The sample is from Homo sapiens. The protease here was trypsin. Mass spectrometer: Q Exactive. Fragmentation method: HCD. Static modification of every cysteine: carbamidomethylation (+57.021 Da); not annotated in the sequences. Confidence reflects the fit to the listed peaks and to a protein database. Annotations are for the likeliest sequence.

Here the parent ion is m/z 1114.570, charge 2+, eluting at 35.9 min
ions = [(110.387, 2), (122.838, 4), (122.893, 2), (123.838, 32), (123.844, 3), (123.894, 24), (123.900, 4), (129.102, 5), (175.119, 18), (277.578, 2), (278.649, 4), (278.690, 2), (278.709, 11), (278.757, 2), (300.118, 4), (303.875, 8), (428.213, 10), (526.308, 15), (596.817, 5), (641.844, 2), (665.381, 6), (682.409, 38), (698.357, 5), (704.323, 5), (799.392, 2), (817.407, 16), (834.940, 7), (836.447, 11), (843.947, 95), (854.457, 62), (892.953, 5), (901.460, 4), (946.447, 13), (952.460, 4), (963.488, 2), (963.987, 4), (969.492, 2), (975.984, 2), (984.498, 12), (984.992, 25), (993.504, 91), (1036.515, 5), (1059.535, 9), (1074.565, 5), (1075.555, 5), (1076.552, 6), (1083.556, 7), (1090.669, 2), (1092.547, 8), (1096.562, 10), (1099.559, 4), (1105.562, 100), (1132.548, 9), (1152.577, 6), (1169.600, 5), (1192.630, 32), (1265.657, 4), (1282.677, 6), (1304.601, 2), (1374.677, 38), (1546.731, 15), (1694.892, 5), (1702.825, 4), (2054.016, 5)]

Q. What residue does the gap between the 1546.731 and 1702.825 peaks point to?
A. It works out to 156.094, which fits arginine (R) (residue mass 156.101).

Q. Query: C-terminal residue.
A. Arginine (R).

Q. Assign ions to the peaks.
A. y1 = 175.119, y4 = 526.308, y5 = 682.409, y7 = 854.457, y8 = 969.492, y10 = 1169.600, y11 = 1282.677, y11^2+ = 641.844, y14^2+ = 843.947, y15^2+ = 901.460, y17^2+ = 993.504, b7 = 817.407, b8 = 946.447, b9 = 1059.535, b12 = 1374.677, b14 = 1546.731, b15 = 1702.825, b18 = 2054.016, y5-17 = 665.381, y7-18 = 836.447, y8-17 = 952.460, y10-17 = 1152.577, y11-17 = 1265.657, y14-18^2+ = 834.940, y15-17^2+ = 892.953, y17-18^2+ = 984.498, y17-17^2+ = 984.992, b7-18 = 799.392, parent-18^2+ = 1105.562, internal-PSD = 300.118, internal-PSDK = 428.213, internal-PSDKFE = 704.323

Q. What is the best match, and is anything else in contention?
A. LEPSDKFEISIDGDRHTLR, probability 99%

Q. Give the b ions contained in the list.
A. b7, b8, b9, b12, b14, b15 and b18.

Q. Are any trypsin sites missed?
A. 2, after K6 and R15.

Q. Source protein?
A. Titin (TTN, Q8WZ42), residues 9624 to 9642.

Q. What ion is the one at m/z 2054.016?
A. Ion: b18. m/z: 2054.016. Corresponds to the first 18 residues (LEPSDKFEISIDGDRHTL), charge 1+.